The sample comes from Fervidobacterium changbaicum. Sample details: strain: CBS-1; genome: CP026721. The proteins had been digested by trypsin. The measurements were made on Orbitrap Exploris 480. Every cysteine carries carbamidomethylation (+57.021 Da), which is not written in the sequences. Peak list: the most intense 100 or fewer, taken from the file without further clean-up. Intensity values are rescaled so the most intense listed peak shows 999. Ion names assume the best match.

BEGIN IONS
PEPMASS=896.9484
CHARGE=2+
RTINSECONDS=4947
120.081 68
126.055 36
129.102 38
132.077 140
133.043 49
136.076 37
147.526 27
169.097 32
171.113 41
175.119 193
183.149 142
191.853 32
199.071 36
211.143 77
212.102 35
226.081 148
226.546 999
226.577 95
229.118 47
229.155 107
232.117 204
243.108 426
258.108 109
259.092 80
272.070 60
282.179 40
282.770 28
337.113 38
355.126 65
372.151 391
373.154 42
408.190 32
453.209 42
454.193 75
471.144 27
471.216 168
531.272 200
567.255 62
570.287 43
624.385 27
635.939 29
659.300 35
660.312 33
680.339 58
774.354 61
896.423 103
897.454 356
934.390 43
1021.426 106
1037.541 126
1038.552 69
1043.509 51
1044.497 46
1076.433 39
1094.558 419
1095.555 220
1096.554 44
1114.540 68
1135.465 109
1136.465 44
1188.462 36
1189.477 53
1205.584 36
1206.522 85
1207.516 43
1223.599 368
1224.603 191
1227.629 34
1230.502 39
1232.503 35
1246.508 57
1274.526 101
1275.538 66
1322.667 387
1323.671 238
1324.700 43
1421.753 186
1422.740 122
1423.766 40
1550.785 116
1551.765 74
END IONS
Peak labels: y1 +R = 175.119 | y3 +YD = 453.209 | y4 +N = 567.255 | y5 +L = 680.339 | y8 +PFL = 1037.541 | y9 +G = 1094.558 | y10 +E = 1223.599 | y11 +V = 1322.667 | y12 +V = 1421.753 | y13 +E = 1550.785 | b2 +NQ = 243.108 | b3 +E = 372.151 | b4 +V = 471.216 | b5 +V = 570.287 | y10-H2O = 1205.584 | b2-NH3 = 226.081 | b3-NH3 = 355.126 | b4-NH3 = 454.193 | int(EV) = 229.118 | int(QE) = 258.108 | imm F = 120.081 | imm Y = 136.076 | b3 M+1 = 373.154 | y8 M+1 = 1038.552 | y9 M+1 = 1095.555 | y9 M+2 = 1096.554 | y10 M+1 = 1224.603 | y11 M+1 = 1323.671
Peptide candidates: {"NQEVVEGPFLLNYDR": 0.99}
Modified residues: none | Monoisotopic mass: 1791.8792 Da | Bond coverage: 10 of 14 | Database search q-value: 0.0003 | Protein: Fibronectin type-III domain-containing protein (CBS1_06750, A0ABX5QSF4) | Protein positions: 101-115 | Precursor neutral mass: 1791.882 Da | Cleavage: one end was not made by the enzyme